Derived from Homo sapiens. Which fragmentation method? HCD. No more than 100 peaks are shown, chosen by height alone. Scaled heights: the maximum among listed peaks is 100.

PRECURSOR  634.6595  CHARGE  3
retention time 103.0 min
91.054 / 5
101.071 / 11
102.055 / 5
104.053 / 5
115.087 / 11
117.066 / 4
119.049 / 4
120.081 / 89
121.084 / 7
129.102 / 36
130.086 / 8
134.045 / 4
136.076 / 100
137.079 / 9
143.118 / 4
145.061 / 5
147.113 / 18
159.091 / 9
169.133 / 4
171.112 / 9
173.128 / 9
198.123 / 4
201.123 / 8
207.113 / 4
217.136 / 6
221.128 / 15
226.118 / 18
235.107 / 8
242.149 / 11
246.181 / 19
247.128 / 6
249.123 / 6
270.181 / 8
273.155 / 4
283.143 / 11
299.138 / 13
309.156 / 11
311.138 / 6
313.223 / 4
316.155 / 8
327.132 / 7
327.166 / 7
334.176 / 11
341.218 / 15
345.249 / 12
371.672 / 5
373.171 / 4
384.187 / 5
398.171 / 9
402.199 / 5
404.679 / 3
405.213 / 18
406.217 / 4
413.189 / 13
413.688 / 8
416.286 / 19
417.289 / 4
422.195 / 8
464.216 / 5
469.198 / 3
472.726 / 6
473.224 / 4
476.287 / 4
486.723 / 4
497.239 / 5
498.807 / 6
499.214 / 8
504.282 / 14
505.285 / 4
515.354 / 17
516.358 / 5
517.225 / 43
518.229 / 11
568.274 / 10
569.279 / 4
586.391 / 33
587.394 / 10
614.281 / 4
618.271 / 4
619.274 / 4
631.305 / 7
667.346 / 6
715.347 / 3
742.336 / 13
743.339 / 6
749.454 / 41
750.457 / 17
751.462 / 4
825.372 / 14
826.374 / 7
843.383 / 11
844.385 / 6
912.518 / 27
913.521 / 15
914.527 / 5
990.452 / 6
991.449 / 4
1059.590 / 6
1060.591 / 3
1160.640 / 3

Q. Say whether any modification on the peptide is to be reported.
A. No, none.

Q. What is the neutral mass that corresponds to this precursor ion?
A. 1900.957 Da, from (m/z − 1.00728) × 3.

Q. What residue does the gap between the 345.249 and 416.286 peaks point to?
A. The separation is 71.037, consistent with alanine (A) at residue mass 71.037.

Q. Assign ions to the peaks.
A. [(147.113, "y(1) +K"), (246.181, "y(2) +V"), (345.249, "y(3) +V"), (173.128, "y(3)^2"), (416.286, "y(4) +A"), (515.354, "y(5) +V"), (586.391, "y(6) +A"), (749.454, "y(7) +Y"), (912.518, "y(8) +Y"), (1059.590, "y(9) +F"), (1160.640, "y(10) +T"), (145.061, "b(2) +GS"), (273.155, "b(3) +K"), (402.199, "b(4) +E"), (517.225, "b(5) +D"), (614.281, "b(6) +P"), (742.336, "b(7) +Q"), (371.672, "b(7)^2"), (843.383, "b(8) +T"), (422.195, "b(8)^2"), (990.452, "b(9) +F"), (129.102, "y(1)-H2O"), (130.086, "y(1)-NH3"), (384.187, "b(4)-H2O"), (499.214, "b(5)-H2O"), (825.372, "b(8)-H2O"), (413.189, "b(8)-H2O^2"), (486.723, "b(9)-H2O^2"), (117.066, "a(2)"), (143.118, "internal-AV-CO"), (171.112, "internal-AV"), (198.123, "internal-PQ-CO"), (207.113, "internal-YA-CO"), (221.128, "internal-TF-CO"), (226.118, "internal-PQ"), (235.107, "internal-YA"), (242.149, "internal-AVA"), (249.123, "internal-TF"), (270.181, "internal-VAV"), (283.143, "internal-FY-CO"), (299.138, "internal-YY-CO"), (309.156, "internal-PQT-H2O"), (311.138, "internal-FY"), (327.132, "internal-YY"), (327.166, "internal-PQT"), (334.176, "internal-YAV"), (341.218, "internal-AVAV"), (373.171, "internal-KED"), (398.171, "internal-YYA"), (405.213, "internal-YAVA"), (497.239, "internal-YYAV"), (101.071, "Imm-Q"), (102.055, "Imm-E"), (120.081, "Imm-F"), (136.076, "Imm-Y"), (121.084, "Imm-F+i"), (137.079, "Imm-Y+i"), (406.217, "internal-YAVA+i"), (413.688, "b(8)-H2O^2+i"), (417.289, "y(4)+i"), (516.358, "y(5)+i"), (518.229, "b(5)+i"), (587.394, "y(6)+i"), (743.339, "b(7)+i"), (750.457, "y(7)+i"), (751.462, "y(7)+2i"), (826.374, "b(8)-H2O+i"), (844.385, "b(8)+i"), (913.521, "y(8)+i"), (914.527, "y(8)+2i"), (991.449, "b(9)+i"), (1060.591, "y(9)+i")]

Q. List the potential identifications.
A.
1. GSKEDPQTFYYAVAVVK [near certain, 99%]

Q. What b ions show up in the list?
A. b2, b3, b4, b5, b6, b7, b8 and b9.

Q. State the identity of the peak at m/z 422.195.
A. It is b(8)^2 at m/z 422.195: the first 8 residues (GSKEDPQT), charge 2+.